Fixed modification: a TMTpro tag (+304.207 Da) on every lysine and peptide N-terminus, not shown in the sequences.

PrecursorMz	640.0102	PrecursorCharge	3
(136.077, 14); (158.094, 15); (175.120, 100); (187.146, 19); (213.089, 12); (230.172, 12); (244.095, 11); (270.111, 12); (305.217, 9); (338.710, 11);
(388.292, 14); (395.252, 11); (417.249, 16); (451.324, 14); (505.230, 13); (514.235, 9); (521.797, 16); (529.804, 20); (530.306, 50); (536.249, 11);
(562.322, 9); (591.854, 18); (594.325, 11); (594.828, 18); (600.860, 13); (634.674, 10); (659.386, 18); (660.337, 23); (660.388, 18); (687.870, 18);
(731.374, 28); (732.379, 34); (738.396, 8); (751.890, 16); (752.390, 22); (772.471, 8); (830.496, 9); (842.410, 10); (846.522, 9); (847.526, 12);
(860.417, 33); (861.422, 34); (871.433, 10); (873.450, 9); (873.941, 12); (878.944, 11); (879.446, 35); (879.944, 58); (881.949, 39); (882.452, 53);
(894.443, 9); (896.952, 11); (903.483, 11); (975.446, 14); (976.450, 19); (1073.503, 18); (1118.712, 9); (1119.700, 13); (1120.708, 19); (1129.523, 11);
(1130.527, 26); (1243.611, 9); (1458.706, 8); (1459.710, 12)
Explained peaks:
mz,ion
158.09,y1-NH3
175.12,y1
244.10,internal GGE
270.11,internal GPD
305.22,tag ion
338.71,b4 2+
395.25,b5 2+
417.25,y3
529.80,b8 2+
594.33,b9 2+
659.39,b4-NH3
660.34,y6
731.37,y7
772.47,b5-NH3
842.41,y8-H2O
846.52,b6
860.42,y8
861.42,y8 iso1
975.45,y9
1129.52,y11
Hits:
- RGSALGPDEAGGELER: secure, 99%
Modifications: only the fixed ones; Elemental formula: C73[13C]7H133N23[15N]2O29; Calculated monoisotopic mass: 1916.9877 Da; Intensity explained: 34%; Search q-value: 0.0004; Observed mass: 1917.009 Da

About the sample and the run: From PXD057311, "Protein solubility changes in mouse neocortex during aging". Sample organism: Mus musculus. Conditions of this sample: run type: fraction series; material: neocortex; fraction: basic pH fraction 30. Peptides were produced with trypsin as the protease. Mass spectrometer Orbitrap Exploris 480, fragmentation HCD.